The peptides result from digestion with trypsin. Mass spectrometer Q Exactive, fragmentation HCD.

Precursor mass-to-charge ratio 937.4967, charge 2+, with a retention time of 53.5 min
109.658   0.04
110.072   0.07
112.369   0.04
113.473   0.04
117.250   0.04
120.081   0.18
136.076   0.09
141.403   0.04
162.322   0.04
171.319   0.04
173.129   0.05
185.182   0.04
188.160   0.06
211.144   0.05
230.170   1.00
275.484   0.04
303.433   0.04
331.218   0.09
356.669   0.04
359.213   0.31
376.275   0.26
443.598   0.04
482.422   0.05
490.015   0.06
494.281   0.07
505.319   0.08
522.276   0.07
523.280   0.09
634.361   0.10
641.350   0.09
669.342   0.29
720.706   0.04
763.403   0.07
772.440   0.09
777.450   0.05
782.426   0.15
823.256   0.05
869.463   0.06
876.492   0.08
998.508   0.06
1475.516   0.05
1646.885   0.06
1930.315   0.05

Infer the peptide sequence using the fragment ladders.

For the precursor at m/z 937.4967 in charge state 2+, the neutral mass is 1872.979 Da.

Start at 19.018 (water plus a proton) and follow the y series from the C-terminus:
y1 376.275: +357.257 = K(+229.16)
y2 505.319: +129.044 = E
y3 634.361: +129.042 = E
y4 763.403: +129.042 = E
y5 876.492: +113.089 = L/I
From the last y ion to the whole peptide (MH+): 997.49 = an open gap

Take a proton (1.007) as the start and read the b series from the N-terminus:
b1 359.213: +358.206 = E with the terminal +229.16
b2 522.276: +163.063 = Y
b3 669.342: +147.066 = F
b4 782.426: +113.084 = L/I
b5 869.463: +87.037 = S
b6 998.508: +129.045 = E

The peptide matched here is (+229.16)-EYFLSEIEEEK(+229.16); its mass is calculated as 1872.976 Da. The masses do not tell L from I, so that choice is not read from the ladders.

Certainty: 99%
Marked peaks: 376.275 -> y1+, 505.319 -> y2+, 634.361 -> y3+, 763.403 -> y4+, 876.492 -> y5+, 359.213 -> b1+, 522.276 -> b2+, 669.342 -> b3+, 782.426 -> b4+, 869.463 -> b5+, 998.508 -> b6+, 331.218 -> a1+, 494.281 -> a2+, 641.350 -> a3+, 120.081 -> imm(F), 136.076 -> imm(Y), 230.170 -> tag ion